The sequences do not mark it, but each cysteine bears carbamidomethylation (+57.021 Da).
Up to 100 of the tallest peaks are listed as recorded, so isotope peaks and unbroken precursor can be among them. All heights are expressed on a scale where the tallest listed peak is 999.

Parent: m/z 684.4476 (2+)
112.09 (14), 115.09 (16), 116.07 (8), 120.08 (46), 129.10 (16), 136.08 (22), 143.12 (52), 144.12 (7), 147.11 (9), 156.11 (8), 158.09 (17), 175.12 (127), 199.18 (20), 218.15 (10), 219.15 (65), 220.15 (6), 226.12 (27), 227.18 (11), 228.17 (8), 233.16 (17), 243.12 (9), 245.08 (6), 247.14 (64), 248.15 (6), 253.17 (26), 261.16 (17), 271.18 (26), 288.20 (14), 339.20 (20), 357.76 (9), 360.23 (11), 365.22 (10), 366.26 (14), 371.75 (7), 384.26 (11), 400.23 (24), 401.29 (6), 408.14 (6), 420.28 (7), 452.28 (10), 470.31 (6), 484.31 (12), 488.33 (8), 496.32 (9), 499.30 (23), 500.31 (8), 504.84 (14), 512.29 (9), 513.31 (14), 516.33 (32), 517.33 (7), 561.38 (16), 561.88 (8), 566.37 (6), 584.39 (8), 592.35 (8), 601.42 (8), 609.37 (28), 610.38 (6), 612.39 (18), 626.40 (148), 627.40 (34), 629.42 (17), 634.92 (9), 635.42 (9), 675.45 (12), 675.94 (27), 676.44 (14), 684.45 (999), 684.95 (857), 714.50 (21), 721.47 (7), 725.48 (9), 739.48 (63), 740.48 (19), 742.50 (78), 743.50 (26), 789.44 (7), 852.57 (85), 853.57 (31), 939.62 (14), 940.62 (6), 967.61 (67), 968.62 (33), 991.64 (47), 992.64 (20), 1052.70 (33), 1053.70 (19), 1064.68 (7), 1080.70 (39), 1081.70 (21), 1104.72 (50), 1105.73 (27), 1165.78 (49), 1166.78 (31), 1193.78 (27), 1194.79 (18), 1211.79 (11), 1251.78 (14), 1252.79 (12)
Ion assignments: 175.12 is y1 | 288.20 is y2 | 401.29 is y3 | 626.40 is y5 | 739.48 is y6 | 852.57 is y7 | 504.84 is y8(2+) | 561.38 is y9(2+) | 634.92 is y10(2+) | 247.14 is b2 | 360.23 is b3 | 516.33 is b4 | 629.42 is b5 | 742.50 is b6 | 371.75 is b6(2+) | 420.28 is b7(2+) | 967.61 is b8 | 484.31 is b8(2+) | 1080.70 is b9 | 1193.78 is b10 | 158.09 is y1-NH3 | 271.18 is y2-NH3 | 384.26 is y3-NH3 | 609.37 is y5-NH3 | 991.64 is y8-NH3 | 496.32 is y8-NH3(2+) | 1104.72 is y9-NH3 | 1251.78 is y10-NH3 | 499.30 is b4-NH3 | 612.39 is b5-NH3 | 725.48 is b6-NH3 | 219.15 is a2 | 488.33 is a4 | 601.42 is a5 | 714.50 is a6 | 939.62 is a8 | 1052.70 is a9 | 1165.78 is a10 | 675.45 is parent-H2O(2+) | 675.94 is parent-NH3(2+) | 684.45 is parent(2+) | 199.18 is int. LL-CO | 226.12 is int. PQ | 227.18 is int. LL | 233.16 is int. FL-CO | 261.16 is int. FL | 339.20 is int. LPQ | 112.09 is immonium R-NH3 | 120.08 is immonium F | 220.15 is a2 isotope | 248.15 is b2 isotope | 500.31 is b4-NH3 isotope | 517.33 is b4 isotope | 561.88 is y9(2+) isotope | 610.38 is y5-NH3 isotope | 627.40 is y5 isotope | 635.42 is y10(2+) isotope | 676.44 is parent-NH3(2+) isotope | 684.95 is parent(2+) isotope | 740.48 is y6 isotope | 743.50 is b6 isotope | 853.57 is y7 isotope | 940.62 is a8 isotope | 968.62 is b8 isotope | 992.64 is y8-NH3 isotope | 1053.70 is a9 isotope | 1081.70 is b9 isotope | 1105.73 is y9-NH3 isotope | 1166.78 is a10 isotope | 1194.79 is b10 isotope | 1252.79 is y10-NH3 isotope
Hits:
1. VFLRLLPQLLR: 0.99
Elemental formula: C66H114N18O13 | Theoretical neutral mass: 1366.8813 Da | Mass error: -0.5 ppm | Measured neutral mass: 1366.881 Da

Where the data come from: Sample conditions: run type: standard. The experiment used HCD for fragmentation. These are synthetic peptides, not a digest.